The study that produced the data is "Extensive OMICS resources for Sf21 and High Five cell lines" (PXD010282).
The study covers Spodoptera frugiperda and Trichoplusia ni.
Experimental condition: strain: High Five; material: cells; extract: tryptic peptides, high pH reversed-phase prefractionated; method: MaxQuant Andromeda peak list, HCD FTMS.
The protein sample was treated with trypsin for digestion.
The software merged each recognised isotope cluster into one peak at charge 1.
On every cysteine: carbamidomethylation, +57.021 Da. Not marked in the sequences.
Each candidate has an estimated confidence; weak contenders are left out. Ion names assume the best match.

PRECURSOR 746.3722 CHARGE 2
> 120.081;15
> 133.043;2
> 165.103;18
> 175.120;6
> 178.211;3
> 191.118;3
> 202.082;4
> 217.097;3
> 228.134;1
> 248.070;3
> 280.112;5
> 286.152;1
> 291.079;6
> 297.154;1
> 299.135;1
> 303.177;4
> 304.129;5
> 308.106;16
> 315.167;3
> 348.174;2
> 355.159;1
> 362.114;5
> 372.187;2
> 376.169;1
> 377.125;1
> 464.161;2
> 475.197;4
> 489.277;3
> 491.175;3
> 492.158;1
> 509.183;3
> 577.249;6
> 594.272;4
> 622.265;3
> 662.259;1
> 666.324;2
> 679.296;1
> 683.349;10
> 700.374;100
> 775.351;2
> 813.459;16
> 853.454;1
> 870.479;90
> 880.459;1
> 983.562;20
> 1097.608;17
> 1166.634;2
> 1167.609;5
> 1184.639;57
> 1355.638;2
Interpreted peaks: 120.081 [F immonium]; 133.043 [C(cam) immonium]; 175.120 [y_1]; 202.082 [int(SN)]; 228.134 [int(NL)]; 248.070 [int(CS)]; 280.112 [a_2]; 286.152 [y_2-NH3]; 297.154 [int(SNL-H2O)]; 299.135 [int(PNS)]; 303.177 [y_2]; 308.106 [b_2]; 315.167 [int(SNL)]; 362.114 [int(CSN)]; 372.187 [int(SNLG)]; 377.125 [b_3-H2O]; 475.197 [int(CSNL)]; 489.277 [y_4]; 491.175 [b_4-H2O]; 492.158 [b_4-NH3]; 509.183 [b_4]; 594.272 [a_5]; 622.265 [b_5]; 662.259 [b_6-NH3]; 683.349 [y_6-NH3]; 700.374 [y_6]; 775.351 [b_7-NH3]; 813.459 [y_7]; 853.454 [y_8-NH3]; 870.479 [y_8]; 983.562 [y_9]; 1097.608 [y_10]; 1166.634 [y_11-H2O]; 1167.609 [y_11-NH3]; 1184.639 [y_11]
Hits: {"FCSNLGLPNSVQR": 0.99}
Modifications: only the fixed ones; Calculated monoisotopic mass: 1490.7300 Da; Error: -0.1 ppm; Bond coverage: 9 of 12; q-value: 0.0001; Precursor neutral mass: 1490.730 Da; Order taken from the database: F1-C2, P8-N9, S10-V11